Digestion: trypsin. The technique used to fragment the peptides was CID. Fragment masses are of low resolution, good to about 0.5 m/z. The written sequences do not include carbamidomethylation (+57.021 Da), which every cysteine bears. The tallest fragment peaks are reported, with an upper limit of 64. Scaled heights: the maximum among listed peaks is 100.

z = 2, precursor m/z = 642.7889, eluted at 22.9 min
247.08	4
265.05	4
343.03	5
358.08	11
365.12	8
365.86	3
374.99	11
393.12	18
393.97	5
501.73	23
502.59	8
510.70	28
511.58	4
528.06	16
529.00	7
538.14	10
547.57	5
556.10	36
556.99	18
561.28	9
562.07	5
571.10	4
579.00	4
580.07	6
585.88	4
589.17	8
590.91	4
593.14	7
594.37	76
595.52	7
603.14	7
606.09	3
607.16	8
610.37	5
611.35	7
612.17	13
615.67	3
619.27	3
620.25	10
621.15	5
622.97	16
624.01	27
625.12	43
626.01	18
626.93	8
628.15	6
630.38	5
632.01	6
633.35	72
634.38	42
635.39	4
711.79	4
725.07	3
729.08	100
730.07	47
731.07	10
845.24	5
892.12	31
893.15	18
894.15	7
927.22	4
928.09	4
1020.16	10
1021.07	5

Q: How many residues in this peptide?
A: Its length is 10 residues.

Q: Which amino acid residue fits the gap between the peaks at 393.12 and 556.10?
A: Delta = 162.98; match: tyrosine (Y) (residue mass 163.06).

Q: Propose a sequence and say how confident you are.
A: YTQYPCNPNK [99%]

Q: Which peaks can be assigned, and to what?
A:
mz,ion
247.08,b2-H2O
265.05,b2
358.08,y3
374.99,b3-H2O
393.12,b3
393.97,b3 M+1
510.70,y8++
528.06,a4
538.14,b4-H2O
556.10,b4
561.28,y9++
632.01,y5
633.35,precursor-H2O++
729.08,y6
730.07,y6 M+1
892.12,y7
893.15,y7 M+1
927.22,b7
1020.16,y8
1021.07,y8 M+1

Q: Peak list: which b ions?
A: b2, b3, b4 and b7.

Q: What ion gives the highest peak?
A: The peak at m/z 729.08 is assigned to y6, which represents the last 6 residues (PCNPNK), charge 1+.

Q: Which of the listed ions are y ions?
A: y3, y5, y6, y7, y8 and y9.